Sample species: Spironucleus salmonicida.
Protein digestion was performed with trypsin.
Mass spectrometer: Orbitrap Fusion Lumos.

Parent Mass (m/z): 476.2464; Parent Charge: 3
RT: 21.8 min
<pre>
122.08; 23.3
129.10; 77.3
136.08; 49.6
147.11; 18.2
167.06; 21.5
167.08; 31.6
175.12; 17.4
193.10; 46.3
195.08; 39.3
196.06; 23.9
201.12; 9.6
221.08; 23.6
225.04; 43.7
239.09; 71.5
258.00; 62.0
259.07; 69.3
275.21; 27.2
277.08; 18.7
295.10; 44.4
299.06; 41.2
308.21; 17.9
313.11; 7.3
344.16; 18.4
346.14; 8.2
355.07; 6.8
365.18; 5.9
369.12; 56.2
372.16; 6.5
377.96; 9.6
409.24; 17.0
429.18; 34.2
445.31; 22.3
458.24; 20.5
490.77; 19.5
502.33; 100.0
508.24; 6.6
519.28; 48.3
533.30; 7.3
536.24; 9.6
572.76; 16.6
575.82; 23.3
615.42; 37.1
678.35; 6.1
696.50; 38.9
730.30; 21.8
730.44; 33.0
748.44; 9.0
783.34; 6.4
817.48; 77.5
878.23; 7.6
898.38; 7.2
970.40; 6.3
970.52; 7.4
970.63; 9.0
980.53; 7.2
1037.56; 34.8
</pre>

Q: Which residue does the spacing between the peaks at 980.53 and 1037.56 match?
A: A difference of 57.03 is observed; it matches glycine (G), residue mass 57.02.

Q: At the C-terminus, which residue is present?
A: Lysine (K)

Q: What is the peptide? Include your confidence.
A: EM[Oxidation]IGYSDLGGIKK 99%

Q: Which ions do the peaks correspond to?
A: 502.33 y5, 817.48 y8, 129.10 y1-H2O, 259.07 b2-H2O, 136.08 Imm-Y, 519.28 y10++, 615.42 y6, 1037.56 y10, 429.18 b4-H2O, 730.44 y7, 275.21 y2, 575.82 y11++, 445.31 y4, 490.77 y9++, 277.08 b2, 147.11 y1, 308.21 y6++, 409.24 y8++, 980.53 y9, 372.16 b3-H2O

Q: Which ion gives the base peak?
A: m/z 502.33: y5, the last 5 residues (GGIKK), charge 1+.

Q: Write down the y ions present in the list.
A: y1, y2, y4, y5, y6, y7, y8, y9, y10 and y11.